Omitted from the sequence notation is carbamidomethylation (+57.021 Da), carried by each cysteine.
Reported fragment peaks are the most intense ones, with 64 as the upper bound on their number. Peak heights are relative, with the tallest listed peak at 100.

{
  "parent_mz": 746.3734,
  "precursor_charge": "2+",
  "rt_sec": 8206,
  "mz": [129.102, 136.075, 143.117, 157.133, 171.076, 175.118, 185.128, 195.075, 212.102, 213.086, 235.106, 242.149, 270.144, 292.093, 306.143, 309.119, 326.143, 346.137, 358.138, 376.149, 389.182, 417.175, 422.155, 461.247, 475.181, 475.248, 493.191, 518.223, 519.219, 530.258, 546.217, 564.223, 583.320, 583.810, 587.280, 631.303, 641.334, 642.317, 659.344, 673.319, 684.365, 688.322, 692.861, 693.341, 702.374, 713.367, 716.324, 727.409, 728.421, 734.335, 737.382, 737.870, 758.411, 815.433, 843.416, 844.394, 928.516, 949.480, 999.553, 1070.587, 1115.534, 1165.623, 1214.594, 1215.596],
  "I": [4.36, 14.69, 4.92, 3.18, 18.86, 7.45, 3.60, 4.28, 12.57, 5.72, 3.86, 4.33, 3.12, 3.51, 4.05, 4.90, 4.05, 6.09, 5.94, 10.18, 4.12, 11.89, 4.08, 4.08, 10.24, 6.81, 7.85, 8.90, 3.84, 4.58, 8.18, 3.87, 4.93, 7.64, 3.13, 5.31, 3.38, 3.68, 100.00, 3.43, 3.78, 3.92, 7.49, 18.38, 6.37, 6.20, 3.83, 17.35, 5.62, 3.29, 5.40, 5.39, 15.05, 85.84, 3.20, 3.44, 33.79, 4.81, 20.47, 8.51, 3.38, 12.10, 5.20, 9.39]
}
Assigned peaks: y1 (175.118) | y5 (461.247) | y7 (659.344) | y8 (758.411) | y9 (815.433) | y10 (928.516) | y11 (999.553) | y12 (1070.587) | b3 (422.155) | b4 (493.191) | b5 (564.223) | b7 (734.335) | y7-H2O (641.334) | y7-NH3 (642.317) | b4-H2O (475.181) | b5-H2O (546.217) | b7-H2O (716.324) | internal-AL-CO (157.133) | internal-AL (185.128) | internal-YA (235.106) | internal-ALG (242.149) | internal-YAA (306.143) | Imm-Y (136.075)
Possible peptides:
- ET[Formyl]YAALGVPTGSAAR (prob. 35%)
- [Formyl]-ETYAALGVPTGSAAR (prob. 20%)
The fragments leave the site open.
Observed mass: 1490.732 Da

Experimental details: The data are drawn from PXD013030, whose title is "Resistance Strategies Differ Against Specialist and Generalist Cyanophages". Conditions of this sample: organism: Synechococcus; treatment: cyanophage infection. enzyme=trypsin. Data were collected with HCD fragmentation on Q Exactive.